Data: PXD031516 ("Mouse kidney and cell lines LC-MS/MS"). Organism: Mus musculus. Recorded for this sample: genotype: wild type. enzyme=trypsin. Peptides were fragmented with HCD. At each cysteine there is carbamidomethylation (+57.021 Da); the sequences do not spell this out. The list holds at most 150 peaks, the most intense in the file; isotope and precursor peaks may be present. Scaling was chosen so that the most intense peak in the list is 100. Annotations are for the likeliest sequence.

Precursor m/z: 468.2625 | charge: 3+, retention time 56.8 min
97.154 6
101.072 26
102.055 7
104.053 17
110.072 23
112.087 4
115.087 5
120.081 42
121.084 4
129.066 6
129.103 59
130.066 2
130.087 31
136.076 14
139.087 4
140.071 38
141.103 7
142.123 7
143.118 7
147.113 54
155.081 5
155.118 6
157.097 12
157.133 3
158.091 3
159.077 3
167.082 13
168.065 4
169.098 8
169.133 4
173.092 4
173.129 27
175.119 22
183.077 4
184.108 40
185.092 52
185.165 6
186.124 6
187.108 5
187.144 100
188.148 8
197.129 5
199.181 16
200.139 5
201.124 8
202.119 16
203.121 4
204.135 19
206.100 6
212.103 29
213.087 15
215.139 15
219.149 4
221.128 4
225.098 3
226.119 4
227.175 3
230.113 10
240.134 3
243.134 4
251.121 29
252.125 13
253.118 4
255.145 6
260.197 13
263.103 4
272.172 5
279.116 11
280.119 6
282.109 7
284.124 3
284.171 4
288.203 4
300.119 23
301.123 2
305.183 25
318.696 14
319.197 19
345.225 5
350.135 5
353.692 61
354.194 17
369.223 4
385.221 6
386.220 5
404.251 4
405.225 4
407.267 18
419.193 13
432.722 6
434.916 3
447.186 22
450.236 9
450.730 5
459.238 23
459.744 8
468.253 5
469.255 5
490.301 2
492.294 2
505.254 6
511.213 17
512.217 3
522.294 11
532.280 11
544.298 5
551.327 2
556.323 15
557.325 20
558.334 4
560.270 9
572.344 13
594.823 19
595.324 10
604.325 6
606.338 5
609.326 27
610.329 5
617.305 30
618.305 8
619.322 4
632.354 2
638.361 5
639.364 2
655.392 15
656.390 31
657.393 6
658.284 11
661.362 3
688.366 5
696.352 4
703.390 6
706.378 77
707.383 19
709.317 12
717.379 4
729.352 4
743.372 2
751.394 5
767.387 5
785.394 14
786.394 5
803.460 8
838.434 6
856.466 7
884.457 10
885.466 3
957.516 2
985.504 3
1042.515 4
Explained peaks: 147.113 is y1 +K | 204.135 is y2 +G | 305.183 is y3 +T | 404.251 is y4 +V | 572.344 is y6 +PA | 544.298 is y10 2+ | 594.823 is y11 2+ +T | 215.139 is b2 +TI | 129.103 is y1-H2O | 130.087 is y1-NH3 | 186.124 is y2-H2O | 187.108 is y2-NH3 | 197.129 is b2-H2O | 187.144 is a2 | 284.124 is int(DPA) | 405.225 is int(TFR) | 112.087 is imm(R-NH3) | 120.081 is imm(F) | 121.084 is imm(F) isotope | 188.148 is a2 isotope | 595.324 is y11 2+ isotope
Putative IDs:
1. TITFRPDPAVTGK (prob. 0.99)
Modifications: none
Elemental formula: C63H103N17O19
Theoretical neutral mass: 1401.7616 Da
Error: +2.9 ppm
Explained intensity: 24%
Backbone bonds with an ion: 7 of 12
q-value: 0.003
Protein match: Proline and serine-rich protein 2 (Proser2, Q8C5R2)